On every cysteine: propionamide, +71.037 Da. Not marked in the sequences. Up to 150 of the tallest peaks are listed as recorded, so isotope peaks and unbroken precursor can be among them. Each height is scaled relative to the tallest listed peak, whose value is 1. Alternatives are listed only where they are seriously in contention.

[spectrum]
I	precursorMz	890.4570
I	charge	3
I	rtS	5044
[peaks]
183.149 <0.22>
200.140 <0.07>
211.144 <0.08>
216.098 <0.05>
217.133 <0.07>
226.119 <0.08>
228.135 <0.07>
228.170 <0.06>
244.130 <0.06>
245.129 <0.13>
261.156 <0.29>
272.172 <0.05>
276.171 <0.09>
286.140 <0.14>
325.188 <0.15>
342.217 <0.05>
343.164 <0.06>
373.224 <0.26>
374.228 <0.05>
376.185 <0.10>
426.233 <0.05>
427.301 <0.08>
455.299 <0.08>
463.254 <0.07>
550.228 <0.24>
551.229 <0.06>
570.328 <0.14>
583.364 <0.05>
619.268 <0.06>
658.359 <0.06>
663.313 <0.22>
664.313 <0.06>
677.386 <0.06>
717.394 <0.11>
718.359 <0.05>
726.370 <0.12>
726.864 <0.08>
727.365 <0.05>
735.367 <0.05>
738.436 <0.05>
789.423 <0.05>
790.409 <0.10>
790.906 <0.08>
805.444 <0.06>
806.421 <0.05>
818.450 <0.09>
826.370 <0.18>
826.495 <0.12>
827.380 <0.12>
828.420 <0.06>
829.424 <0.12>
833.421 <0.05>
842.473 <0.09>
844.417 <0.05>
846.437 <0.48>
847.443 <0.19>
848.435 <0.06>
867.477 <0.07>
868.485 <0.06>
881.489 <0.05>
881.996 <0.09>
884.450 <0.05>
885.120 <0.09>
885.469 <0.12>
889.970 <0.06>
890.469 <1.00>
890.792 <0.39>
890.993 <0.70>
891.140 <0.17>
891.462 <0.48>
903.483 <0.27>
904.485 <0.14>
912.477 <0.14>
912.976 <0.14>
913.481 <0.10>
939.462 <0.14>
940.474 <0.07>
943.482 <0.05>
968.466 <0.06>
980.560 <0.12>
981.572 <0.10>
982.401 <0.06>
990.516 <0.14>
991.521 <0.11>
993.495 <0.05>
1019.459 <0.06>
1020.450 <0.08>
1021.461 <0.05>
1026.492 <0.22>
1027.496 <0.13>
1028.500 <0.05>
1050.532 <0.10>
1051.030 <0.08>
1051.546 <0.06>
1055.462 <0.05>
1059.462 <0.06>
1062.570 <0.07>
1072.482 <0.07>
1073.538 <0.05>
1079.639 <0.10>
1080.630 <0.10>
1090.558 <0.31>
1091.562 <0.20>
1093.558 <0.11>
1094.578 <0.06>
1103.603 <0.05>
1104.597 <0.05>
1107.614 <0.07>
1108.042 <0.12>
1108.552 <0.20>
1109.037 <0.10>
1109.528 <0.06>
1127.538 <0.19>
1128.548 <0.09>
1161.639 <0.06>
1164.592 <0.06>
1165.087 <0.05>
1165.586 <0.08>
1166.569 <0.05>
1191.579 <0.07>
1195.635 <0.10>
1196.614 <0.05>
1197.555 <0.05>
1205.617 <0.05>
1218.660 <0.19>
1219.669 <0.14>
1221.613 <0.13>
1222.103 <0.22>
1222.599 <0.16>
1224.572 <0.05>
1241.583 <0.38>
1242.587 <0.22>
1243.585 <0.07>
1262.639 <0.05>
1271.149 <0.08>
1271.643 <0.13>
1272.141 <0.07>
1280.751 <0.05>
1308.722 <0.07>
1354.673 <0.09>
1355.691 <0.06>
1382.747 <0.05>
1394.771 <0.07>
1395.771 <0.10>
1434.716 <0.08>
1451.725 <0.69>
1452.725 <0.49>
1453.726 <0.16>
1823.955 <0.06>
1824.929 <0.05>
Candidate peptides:
- KVNIDFEPFKPINTSLYLCDNK - confident
Molecular formula: C122H189N29O36S; Monoisotopic mass: 2668.3571 Da; Matched intensity: 57%; From protein: Eukaryotic peptide chain release factor subunit 1 (ETF1, P62495); Protein positions: 109-130; Order taken from the database: N21-K22
Marked peaks: 200.140 [internal-NI-CO], 211.144 [b2-NH3], 216.098 [internal-NT], 217.133 [internal-PF-CO], 228.135 [internal-NI], 228.170 [b2], 244.130 [y2-NH3], 245.129 [internal-PF], 261.156 [y2], 276.171 [internal-FK], 325.188 [b3-NH3], 342.217 [b3], 343.164 [internal-NID], 373.224 [internal-PFK], 374.228 [internal-PFK+i], 376.185 [y3], 426.233 [internal-PINT], 427.301 [a4], 455.299 [b4], 550.228 [y4], 551.229 [y4+i], 570.328 [b5], 583.364 [internal-PFKPI], 658.359 [b11(2+)], 663.313 [y5], 664.313 [y5+i], 717.394 [b6], 726.370 [y12(2+)], 790.409 [y13(2+)], 790.906 [y13(2+)+i], 826.370 [y6], 827.380 [y6+i], 828.420 [b7-H2O], 829.424 [b7-NH3], 846.437 [b7], 847.443 [b7+i], 884.450 [p-H2O(3+)], 903.483 [y15-H2O(2+)], 912.477 [y15(2+)], 912.976 [y15(2+)+i], 913.481 [y15(2+)+2i], 939.462 [y7], 943.482 [b8], 968.466 [y16-NH3(2+)], 1026.492 [y8], 1027.496 [y8+i], 1028.500 [y8+2i], 1050.532 [y17(2+)], 1051.030 [y17(2+)+i], 1062.570 [a9], 1073.538 [b9-NH3], 1090.558 [b9], 1091.562 [b9+i], 1108.042 [y18(2+)], 1108.552 [y18(2+)+i], 1127.538 [y9], 1128.548 [y9+i], 1164.592 [y19(2+)], 1165.087 [y19(2+)+i], 1165.586 [y19(2+)+2i], 1196.614 [b20-NH3(2+)], 1218.660 [b10], 1219.669 [b10+i], 1221.613 [y20(2+)], 1224.572 [y10-NH3], 1241.583 [y10], 1242.587 [y10+i], 1243.585 [y10+2i], 1262.639 [y21-NH3(2+)], 1271.149 [y21(2+)], 1271.643 [y21(2+)+i], 1272.141 [y21(2+)+2i], 1354.673 [y11], 1434.716 [y12-NH3], 1451.725 [y12], 1452.725 [y12+i], 1453.726 [y12+2i], 1823.955 [y15]

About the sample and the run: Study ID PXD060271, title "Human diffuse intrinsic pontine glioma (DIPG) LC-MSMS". Organism(s): Homo sapiens. The study examines how H3.3K27M oncohistones drive CREB5/ID1 expression to sustain stem-like states in diffuse intrinsic pontine glioma (DIPG) cells, and how CREB5 works with the chromatin remodeler BRG1. This dataset is an anti-Flag immunoprecipitation mass spectrometry experiment in DIPG cells, comparing a Flag-tagged bait with an empty vector control. Proteins were cut into peptides with trypsin. Acquisition details: instrument Q Exactive HF, fragmentation HCD.